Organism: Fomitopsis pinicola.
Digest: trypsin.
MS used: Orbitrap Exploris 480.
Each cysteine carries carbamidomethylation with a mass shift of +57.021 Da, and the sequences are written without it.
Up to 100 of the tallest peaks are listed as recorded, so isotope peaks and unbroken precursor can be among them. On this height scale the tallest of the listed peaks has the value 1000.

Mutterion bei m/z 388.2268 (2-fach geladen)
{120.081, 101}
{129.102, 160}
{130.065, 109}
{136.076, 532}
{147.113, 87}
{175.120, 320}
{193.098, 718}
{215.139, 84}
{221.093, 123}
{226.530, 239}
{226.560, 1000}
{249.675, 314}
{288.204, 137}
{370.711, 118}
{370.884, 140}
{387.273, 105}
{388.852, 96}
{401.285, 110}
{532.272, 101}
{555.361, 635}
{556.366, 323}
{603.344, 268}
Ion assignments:
175.120,y1
288.204,y2
401.285,y3
249.675,y4^2+
555.361,y5
221.093,b2
193.098,a2
136.076,immonium Y
556.366,y5 13C
Peptide: GYGPLIR [near certain]
Modified residues: none
Elemental formula: C36H58N10O9
Calculated mass: 774.4388 Da
Error: +0.3 ppm
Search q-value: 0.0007
Precursor neutral mass: 774.439 Da